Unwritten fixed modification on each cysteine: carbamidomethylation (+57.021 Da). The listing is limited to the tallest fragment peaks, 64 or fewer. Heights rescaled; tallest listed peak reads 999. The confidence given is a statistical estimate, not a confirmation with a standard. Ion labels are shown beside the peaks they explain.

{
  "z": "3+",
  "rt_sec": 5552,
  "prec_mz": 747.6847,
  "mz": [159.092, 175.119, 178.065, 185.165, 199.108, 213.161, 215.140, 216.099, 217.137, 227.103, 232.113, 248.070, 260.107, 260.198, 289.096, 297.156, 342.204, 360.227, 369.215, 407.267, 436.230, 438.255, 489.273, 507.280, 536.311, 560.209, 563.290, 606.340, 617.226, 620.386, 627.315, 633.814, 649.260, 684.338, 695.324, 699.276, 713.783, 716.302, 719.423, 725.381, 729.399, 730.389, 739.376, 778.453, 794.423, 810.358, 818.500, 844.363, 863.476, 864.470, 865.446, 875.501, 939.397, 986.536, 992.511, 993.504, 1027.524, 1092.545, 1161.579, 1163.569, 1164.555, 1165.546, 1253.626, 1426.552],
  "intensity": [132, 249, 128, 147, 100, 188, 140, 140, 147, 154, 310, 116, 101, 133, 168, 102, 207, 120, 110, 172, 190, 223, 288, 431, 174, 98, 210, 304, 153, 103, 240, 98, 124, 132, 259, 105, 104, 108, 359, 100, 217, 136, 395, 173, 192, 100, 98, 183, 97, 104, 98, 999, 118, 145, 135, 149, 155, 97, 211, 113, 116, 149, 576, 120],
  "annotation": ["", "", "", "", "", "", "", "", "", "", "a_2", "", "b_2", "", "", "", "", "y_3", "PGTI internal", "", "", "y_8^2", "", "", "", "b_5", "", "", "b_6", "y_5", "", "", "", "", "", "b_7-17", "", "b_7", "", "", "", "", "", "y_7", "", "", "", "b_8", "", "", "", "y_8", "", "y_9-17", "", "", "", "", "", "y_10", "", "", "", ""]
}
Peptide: CVNGEGVQFSCQPGTIFNVK (99%)
Formula: C96H149N27O31S2 | Explained intensity: 26% | Bond coverage: 10 of 19 | Observed mass: 2240.032 Da
Another precursor seems to contribute: DGCLNHIEENDEVLVAGFGR [z=3] - y_1 175.12, y_4 436.23, y_6 606.34, y_7 719.42, b_7 810.36, b_8 939.40, b_12 1426.55

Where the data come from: Taxonomy: Bombyx mori. The peptides come from proteins digested with trypsin. Precursors were fragmented using HCD; instrument: Orbitrap Exploris 480.